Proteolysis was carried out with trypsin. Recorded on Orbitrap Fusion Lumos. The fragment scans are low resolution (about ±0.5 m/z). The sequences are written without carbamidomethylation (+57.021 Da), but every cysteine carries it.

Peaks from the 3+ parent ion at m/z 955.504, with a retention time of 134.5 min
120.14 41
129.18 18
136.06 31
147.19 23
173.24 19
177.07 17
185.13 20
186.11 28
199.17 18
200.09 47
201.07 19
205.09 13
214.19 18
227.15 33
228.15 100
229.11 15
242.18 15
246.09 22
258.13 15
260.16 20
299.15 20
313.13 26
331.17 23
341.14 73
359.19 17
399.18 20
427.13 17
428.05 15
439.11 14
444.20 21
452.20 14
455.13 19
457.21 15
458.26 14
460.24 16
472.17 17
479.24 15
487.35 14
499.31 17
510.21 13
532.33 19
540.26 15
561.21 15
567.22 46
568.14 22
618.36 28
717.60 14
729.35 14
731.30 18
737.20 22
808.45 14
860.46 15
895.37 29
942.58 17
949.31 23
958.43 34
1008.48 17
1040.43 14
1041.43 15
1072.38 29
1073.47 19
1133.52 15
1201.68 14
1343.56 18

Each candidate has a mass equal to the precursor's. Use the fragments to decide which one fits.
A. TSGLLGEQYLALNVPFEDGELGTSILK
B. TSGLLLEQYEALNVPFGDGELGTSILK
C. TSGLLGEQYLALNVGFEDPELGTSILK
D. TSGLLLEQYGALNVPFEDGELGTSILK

The answer is C. b and y ion matches: 14 for A, 10 for B, 17 for C and 11 for D.

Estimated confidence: 0.99
Identified fragments:
- 120.14: Imm-F
- 136.06: Imm-Y
- 147.19: y1
- 228.15: b3-H2O
- 242.18: y2-H2O
- 246.09: b3
- 260.16: y2
- 331.17: a4
- 341.14: b4-H2O
- 359.19: b4
- 460.24: y4
- 472.17: b5
- 479.24: y9++
- 561.21: y5
- 567.22: b11++
- 618.36: y6
- 731.30: y7
- 860.46: y8
- 949.31: b9
- 958.43: y18++
- 1040.43: y19++
- 1072.38: y10
- 1073.47: y10 13C
- 1133.52: b11
- 1201.68: y11